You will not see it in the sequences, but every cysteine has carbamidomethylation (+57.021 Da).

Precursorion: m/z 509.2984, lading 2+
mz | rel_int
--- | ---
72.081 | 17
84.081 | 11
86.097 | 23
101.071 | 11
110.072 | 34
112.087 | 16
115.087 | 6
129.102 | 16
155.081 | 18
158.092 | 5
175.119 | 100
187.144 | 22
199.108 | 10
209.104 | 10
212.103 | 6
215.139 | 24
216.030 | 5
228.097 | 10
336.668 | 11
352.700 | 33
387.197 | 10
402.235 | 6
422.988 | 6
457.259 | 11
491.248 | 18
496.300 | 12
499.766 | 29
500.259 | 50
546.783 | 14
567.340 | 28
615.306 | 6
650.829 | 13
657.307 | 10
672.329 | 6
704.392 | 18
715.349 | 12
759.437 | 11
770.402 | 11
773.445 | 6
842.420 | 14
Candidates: {"TLVHAIAHR": "90%"}
Mods: none
Explained intensity: 51%
Bonds covered: 5 of 8
Organism: Frankia alni
Precursor neutral mass: 1016.582 Da
Order not shown by the fragments: T1-L2, I6-H8
Labelled peaks: 175.119 (y1), 496.300 (y4), 567.340 (y5), 704.392 (y6), 352.700 (y6(2+)), 402.235 (y7(2+)), 215.139 (b2), 158.092 (y1-NH3), 187.144 (a2), 209.104 (int. HA), 72.081 (V immonium), 86.097 (L/I immonium), 110.072 (H immonium), 112.087 (R-NH3 immonium)

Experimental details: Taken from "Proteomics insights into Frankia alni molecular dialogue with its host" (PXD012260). The sample was taken from Frankia alni ACN14a. Sample conditions: strain: ACN14a. The digest was prepared with trypsin. Tandem mass spectra were obtained on Q Exactive.